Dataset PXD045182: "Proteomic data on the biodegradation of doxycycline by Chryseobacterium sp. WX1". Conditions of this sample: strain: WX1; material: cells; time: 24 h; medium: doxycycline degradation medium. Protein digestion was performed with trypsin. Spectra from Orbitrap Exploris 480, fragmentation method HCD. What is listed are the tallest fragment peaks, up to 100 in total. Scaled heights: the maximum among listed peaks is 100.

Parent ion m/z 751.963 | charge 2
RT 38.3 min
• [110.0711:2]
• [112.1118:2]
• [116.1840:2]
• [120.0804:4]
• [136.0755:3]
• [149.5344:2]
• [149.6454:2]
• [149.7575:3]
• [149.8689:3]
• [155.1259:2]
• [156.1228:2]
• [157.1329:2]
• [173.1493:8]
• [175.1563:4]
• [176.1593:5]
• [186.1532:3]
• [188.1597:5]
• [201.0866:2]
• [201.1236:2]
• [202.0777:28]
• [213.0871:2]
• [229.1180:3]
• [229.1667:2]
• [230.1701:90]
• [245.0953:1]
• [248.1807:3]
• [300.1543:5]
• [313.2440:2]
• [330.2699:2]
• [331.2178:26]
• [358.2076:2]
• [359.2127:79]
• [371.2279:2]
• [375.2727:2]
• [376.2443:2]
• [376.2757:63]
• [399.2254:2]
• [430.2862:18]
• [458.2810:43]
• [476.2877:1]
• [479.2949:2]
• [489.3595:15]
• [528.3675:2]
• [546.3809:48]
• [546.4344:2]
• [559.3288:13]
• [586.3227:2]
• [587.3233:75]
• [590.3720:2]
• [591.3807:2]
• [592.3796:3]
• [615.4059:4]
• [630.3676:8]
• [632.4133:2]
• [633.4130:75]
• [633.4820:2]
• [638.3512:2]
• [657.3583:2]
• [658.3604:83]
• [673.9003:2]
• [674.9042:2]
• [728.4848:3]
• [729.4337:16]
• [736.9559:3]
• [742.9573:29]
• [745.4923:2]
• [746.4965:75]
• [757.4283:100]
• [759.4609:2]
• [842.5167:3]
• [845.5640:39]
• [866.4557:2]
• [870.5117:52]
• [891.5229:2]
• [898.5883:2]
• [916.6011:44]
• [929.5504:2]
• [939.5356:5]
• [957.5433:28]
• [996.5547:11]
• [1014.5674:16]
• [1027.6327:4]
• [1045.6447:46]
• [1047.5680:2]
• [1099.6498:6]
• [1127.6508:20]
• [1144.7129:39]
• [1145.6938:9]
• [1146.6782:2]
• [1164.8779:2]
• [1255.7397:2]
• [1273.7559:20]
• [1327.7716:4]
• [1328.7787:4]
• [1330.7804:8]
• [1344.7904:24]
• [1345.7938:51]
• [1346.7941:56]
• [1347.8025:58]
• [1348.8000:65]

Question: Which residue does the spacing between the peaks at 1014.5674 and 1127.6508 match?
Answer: With a residue mass of 113.0841, leucine or isoleucine (L/I) matches the gap of 113.0834.

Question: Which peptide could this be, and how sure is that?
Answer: [+229.1629]-EVEAVLSGLK[+229.1629] (0.99)

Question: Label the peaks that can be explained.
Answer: 757.4283 b5; 230.1701 whole tag; 658.3604 b4; 359.2127 b1; 746.4965 y5; 633.4130 y4; 587.3233 b3; 376.2757 y1; 870.5117 b6; 546.3809 y3; 1045.6447 y8; 916.6011 y7; 458.2810 b2; 1144.7129 y9; 845.5640 y6; 742.9573 p-18(2+); 957.5433 b7; 331.2178 a1; 1127.6508 b9; 430.2862 a2; 1014.5674 b8; 729.4337 a5; 489.3595 y2; 559.3288 a3; 996.5547 b8-18; 630.3676 a4; 1099.6498 a9; 939.5356 b7-18; 300.1543 internal-VEA; 1027.6327 y8-18; 615.4059 y4-18; 842.5167 a6; 728.4848 y5-18; 229.1180 internal-VE; 929.5504 a7; 201.1236 internal-LS; 201.0866 internal-EA; 898.5883 y7-18; 399.2254 internal-VEAV; 528.3675 y3-18; 371.2279 internal-AVLS

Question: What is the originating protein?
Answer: Alpha-2-macroglobulin domain-containing protein (EU348_02905, A0A411DIF3, Chryseobacterium indologenes), residues 577 to 586.

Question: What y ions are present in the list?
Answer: y1, y2, y3, y4, y5, y6, y7, y8 and y9.

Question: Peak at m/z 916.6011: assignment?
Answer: m/z 916.6011, ion y7, the last 7 residues (AVLSGLK), charge 1+.